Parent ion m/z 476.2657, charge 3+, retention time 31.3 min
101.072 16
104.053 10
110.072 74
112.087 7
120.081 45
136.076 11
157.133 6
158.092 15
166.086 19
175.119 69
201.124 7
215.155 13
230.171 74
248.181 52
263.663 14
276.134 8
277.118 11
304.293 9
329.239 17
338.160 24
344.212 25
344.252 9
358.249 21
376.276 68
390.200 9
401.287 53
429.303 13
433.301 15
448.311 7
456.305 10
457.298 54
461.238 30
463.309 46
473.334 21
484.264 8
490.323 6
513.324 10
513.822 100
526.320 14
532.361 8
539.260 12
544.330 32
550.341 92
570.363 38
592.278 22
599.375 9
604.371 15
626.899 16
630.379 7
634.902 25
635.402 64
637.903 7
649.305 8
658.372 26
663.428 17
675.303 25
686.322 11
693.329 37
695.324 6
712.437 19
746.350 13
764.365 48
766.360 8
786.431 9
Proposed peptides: {"(tmt)-C(cam)AMTALSSK(tmt)": "99%"}
Modified residues: a TMT 6/10/11-plex tag on the N-terminus, carbamidomethylation on C1 and a TMT 6/10/11-plex tag on K9; Chemical formula: C54[13C]8H109N13[15N]2O18S2; Calculated mass: 1425.7726 Da; Precursor mass error: +1.9 ppm; Cleavages seen: 8 of 8; Residues whose order the peaks leave open: none
What each peak is:
104.053,immonium M
230.171,whole tag
376.276,y1
390.200,b1
461.238,b2
463.309,y2
550.341,y3
592.278,b3
663.428,y4
693.329,b4
746.350,b5-18
764.365,b5

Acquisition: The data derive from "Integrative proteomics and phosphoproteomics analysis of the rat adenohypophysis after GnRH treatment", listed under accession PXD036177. Sample from Rattus norvegicus. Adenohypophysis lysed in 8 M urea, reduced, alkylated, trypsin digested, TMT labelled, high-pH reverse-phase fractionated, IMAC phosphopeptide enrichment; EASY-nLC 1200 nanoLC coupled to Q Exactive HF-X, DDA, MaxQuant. The sample: material: adenohypophysis; multiplexed conditions: negative control and GnRH (gonadorelin) treated. The sample was digested using trypsin. These are HCD spectra.